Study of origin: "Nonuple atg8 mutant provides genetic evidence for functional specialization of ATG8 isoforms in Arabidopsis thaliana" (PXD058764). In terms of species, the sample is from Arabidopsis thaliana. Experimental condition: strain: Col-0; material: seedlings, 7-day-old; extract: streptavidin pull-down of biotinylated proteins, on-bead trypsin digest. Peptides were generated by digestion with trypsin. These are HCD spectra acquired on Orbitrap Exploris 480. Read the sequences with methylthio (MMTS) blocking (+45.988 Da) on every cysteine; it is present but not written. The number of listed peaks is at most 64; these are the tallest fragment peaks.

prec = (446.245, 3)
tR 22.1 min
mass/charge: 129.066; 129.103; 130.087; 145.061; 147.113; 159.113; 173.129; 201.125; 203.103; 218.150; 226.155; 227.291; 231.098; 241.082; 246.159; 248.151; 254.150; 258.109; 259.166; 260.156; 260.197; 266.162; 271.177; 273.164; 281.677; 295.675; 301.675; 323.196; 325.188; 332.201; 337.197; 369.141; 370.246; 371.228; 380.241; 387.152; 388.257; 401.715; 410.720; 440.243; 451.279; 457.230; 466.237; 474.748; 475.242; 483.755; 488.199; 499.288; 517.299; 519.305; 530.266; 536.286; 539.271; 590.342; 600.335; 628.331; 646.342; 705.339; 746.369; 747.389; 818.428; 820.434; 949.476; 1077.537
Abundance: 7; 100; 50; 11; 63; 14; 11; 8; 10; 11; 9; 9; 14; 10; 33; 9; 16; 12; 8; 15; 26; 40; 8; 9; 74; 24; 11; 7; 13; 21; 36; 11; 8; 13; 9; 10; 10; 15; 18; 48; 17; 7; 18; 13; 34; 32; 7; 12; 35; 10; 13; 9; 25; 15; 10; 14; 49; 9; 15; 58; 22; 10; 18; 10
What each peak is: y1 (147.113), y2 (260.197), y3 (388.257), y4 (517.299), y5 (646.342), y6 (747.389), y7 (818.428), y9++ (536.286), y10++ (600.335), b2 (266.162), b4 (519.305), b4++ (260.156), b5 (590.342), b5++ (295.675), b7 (820.434), b7++ (410.720), b8 (949.476), b8++ (475.242), b9 (1077.537), b9++ (539.271), y1-H2O (129.103), y1-NH3 (130.087), y3-H2O (370.246), y3-NH3 (371.228), y4-H2O (499.288), y5-H2O (628.331), b2-H2O (248.151), b6-H2O++ (337.197), b7-H2O++ (401.715), b8-H2O++ (466.237), b9-H2O++ (530.266), precursor-H2O+++ (440.243), TE-CO internal (203.103), KP internal (226.155), TE internal (231.098), PK[Formyl] internal (254.150), EQ internal (258.109), PK[Formyl]A internal (325.188), EEQ-H2O internal (369.141), EEQ internal (387.152), TEEQ internal (488.199)
Proposed peptide: HKPK[Formyl]ATEEQLK
Assignment confidence: high
Modified residues: formylation on K4
Formula: C58H97N17O19
Calculated mass: 1335.7147 Da
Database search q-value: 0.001
Species: Bos taurus
Order taken from the database: P3-K4